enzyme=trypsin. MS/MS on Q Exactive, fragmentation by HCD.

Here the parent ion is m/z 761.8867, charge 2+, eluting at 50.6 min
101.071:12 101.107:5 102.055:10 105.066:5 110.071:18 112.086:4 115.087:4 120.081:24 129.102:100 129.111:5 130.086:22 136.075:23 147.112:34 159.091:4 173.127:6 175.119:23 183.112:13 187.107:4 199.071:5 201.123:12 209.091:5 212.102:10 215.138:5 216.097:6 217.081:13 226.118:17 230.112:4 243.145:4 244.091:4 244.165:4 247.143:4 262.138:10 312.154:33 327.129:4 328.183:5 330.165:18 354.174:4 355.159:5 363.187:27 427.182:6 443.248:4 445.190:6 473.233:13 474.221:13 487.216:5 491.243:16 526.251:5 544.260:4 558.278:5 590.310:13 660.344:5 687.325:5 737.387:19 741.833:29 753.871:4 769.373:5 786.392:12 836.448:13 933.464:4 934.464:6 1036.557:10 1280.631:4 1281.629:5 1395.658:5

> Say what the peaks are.
147.112 is y1 +K; 262.138 is y2 +D; 363.187 is y3 +T; 491.243 is y4 +Q; 590.310 is y5 +V; 737.387 is y6 +F; 836.448 is y7 +V; 1036.557 is y9 +SL; 1280.631 is y11 +ED; 243.145 is b2 +KN; 487.216 is b4 +ED; 687.325 is b6 +SL; 786.392 is b7 +V; 933.464 is b8 +F; 129.102 is y1-H2O; 130.086 is y1-NH3; 473.233 is y4-H2O; 474.221 is y4-NH3; 226.118 is b2-NH3; 354.174 is b3-H2O; 355.159 is b3-NH3; 769.373 is b7-NH3; 101.107 is a1; 445.190 is internal-EDSL; 101.071 is immonium Q; 102.055 is immonium E; 120.081 is immonium F; 1281.629 is y11 M+1

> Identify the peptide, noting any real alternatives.
KNEDSLVFVQTDK (confident)

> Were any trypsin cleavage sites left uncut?
1 missed, following K1.

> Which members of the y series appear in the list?
y1, y2, y3, y4, y5, y6, y7, y9 and y11.

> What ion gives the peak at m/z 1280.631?
The signal at m/z 1280.631 is annotated y11: the last 11 residues (EDSLVFVQTDK), charge 1+.